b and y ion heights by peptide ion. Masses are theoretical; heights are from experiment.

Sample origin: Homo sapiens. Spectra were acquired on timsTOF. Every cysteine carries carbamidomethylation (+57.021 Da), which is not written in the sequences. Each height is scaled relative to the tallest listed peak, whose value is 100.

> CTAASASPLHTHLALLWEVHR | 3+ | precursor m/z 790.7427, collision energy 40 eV
262.086 42 b2+
333.123 48 b3+
404.160 53 b4+
411.246 14 y3+
420.230 34 y6++
491.192 100 b5+
540.289 39 y4+
649.261 33 b7+
674.327 25 b13++
687.886 45 y11++
726.368 72 y5+
756.415 64 y12++
812.957 44 y13++
839.452 44 y6+
861.484 76 y14++
905.000 45 y15++
940.518 56 y16++
952.536 22 y7+
980.491 15 b18++
984.034 48 y17++
1019.553 55 y18++
1023.573 25 y8+
1055.071 53 y19++
1105.595 40 y20++
1136.657 25 y9+
1273.716 25 y10+
1374.764 7 y11+

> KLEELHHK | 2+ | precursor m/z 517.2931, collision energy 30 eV
284.172 24 y2+
421.231 23 y3+
500.271 57 b4+
534.315 51 y4+
663.357 34 y5+
750.414 50 b6+
792.400 51 y6+
887.473 22 b7+
905.484 100 y7+

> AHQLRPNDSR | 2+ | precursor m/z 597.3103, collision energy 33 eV
209.103 66 b2+
262.151 75 y2+
377.178 65 y3+
450.246 75 b4+
588.274 73 y5+
606.347 56 b5+
703.400 85 b6+
817.443 39 b7+
932.470 100 b8+
985.517 24 y8+
1019.502 51 b9+

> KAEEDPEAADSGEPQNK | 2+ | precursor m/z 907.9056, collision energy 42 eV
261.156 21 y2+
329.182 17 b3+
458.225 28 b4+
486.267 21 y4+
573.251 100 b5+
615.310 30 y5+
670.304 31 b6+
759.363 16 y7+
870.384 31 b8+
874.390 41 y8+
941.421 3 b9+
945.427 31 y9+
1016.464 8 y10+
1056.448 13 b10+
1145.507 4 y11+
1242.560 15 y12+
1329.544 26 b13+

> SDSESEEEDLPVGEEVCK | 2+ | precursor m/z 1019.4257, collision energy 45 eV
307.143 93 y2+
406.212 69 y3+
535.254 56 y4+
635.216 45 b6+
721.319 82 y6+
764.258 54 b7+
917.440 100 y8+
1008.328 47 b9+
1030.524 51 y9+
1121.412 53 b10+
1145.551 37 y10+
1274.593 39 y11+
1403.636 38 y12+
1503.597 44 b14+
1619.710 50 y14+